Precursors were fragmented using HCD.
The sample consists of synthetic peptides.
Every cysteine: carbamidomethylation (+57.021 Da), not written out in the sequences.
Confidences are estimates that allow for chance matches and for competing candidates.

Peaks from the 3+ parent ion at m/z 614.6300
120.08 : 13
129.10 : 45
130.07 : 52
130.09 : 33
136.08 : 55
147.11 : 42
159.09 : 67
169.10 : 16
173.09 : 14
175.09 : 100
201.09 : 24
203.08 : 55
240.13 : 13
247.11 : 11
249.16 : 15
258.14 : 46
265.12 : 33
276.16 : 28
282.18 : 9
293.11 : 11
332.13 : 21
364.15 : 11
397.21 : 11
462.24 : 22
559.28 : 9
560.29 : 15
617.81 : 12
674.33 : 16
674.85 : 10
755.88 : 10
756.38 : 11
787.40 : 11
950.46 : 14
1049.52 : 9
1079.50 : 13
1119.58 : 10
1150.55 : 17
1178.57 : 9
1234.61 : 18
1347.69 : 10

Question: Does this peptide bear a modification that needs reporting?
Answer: None.

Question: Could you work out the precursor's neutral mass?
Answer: 1840.868 Da; that is (m/z − 1.00728) times 3.

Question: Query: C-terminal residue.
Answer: Lysine, i.e. K.

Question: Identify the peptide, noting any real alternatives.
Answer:
- MAEYLDSSRVEVWEK	very strong, 99%

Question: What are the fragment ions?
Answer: y1-H2O at 129.10, y2-NH3 2+ at 130.07, y1-NH3 at 130.09, Y immonium at 136.08, y1 at 147.11, W immonium at 159.09, int AE-CO at 173.09, a2 at 175.09, int AE at 201.09, b2 at 203.08, y2-H2O at 258.14, int EY-CO at 265.12, y2 at 276.16, int EY at 293.11, b3 at 332.13, int AEY at 364.15, y3 at 462.24, y9 2+ at 560.29, y10 2+ at 617.81, y12 2+ at 755.88, y12 2+ isotope at 756.38, y9 at 1119.58, y10 at 1234.61, y11 at 1347.69

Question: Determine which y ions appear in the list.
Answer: y1, y2, y3, y9, y10, y11 and y12.

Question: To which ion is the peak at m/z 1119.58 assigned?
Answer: Ion: y9. m/z: 1119.58. Corresponds to the last 9 residues (SSRVEVWEK), charge 1+.